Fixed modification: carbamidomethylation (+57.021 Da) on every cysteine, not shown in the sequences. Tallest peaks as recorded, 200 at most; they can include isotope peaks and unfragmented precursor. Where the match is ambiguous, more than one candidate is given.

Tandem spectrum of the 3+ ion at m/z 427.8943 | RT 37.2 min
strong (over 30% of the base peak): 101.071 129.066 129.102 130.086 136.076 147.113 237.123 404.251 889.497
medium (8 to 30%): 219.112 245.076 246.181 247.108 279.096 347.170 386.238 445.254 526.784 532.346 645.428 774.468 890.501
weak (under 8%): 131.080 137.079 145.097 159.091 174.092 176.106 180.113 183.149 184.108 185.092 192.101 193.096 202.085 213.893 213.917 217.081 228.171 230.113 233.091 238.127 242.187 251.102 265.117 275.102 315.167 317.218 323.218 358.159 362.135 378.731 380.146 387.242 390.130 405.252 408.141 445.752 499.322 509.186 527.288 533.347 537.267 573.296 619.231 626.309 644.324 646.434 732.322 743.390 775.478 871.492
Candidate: GATYDEIKSAVK, probability 99%
Modifications: none
Molecular formula: C56H92N14O20
Calculated monoisotopic mass: 1280.6612 Da
Mass error: -0.1 ppm
Explained intensity: 89%
Source protein: Glyceraldehyde-3-phosphate dehydrogenase (DPMN_123012, A0A9D4GTI0)
Protein's organism: Dreissena polymorpha
Neutral mass: 1280.661 Da
Residues whose order the peaks leave open: G1-A2
Peak identities:
y1: 147.113
y2: 246.181
y3: 317.218
y4: 404.251
y5: 532.346
y6: 645.428
y6(2+): 323.218
y7: 774.468
y8: 889.497
y8(2+): 445.254
y9(2+): 526.784
b2: 129.066
b3: 230.113
y1-H2O: 129.102
y1-NH3: 130.086
y2-H2O: 228.171
y4-H2O: 386.238
y7-H2O(2+): 378.731
y8-H2O: 871.492
b6-H2O: 619.231
b7-H2O: 732.322
a2: 101.071
internal-DE-CO: 217.081
internal-TY-CO: 237.123
internal-IK: 242.187
internal-DE: 245.076
internal-TY-H2O: 247.108
internal-YD-CO: 251.102
internal-TY: 265.117
internal-YD: 279.096
internal-DEI: 358.159
internal-TYD-H2O: 362.135
internal-TYD: 380.146
internal-YDE-H2O: 390.130
internal-YDE: 408.141
internal-TYDE: 509.186
Imm-Y: 136.076
Imm-Y iso1: 137.079
internal-TY-CO iso1: 238.127
y4-H2O iso1: 387.242
y4 iso1: 405.252
y8(2+) iso1: 445.752
y9(2+) iso1: 527.288
y5 iso1: 533.347
y6 iso1: 646.434
y7 iso1: 775.478
y8 iso1: 890.501

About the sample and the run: Organism: Dreissena polymorpha. Protease for the digest: trypsin. The mass spectrometer used for acquisition was Q Exactive HF.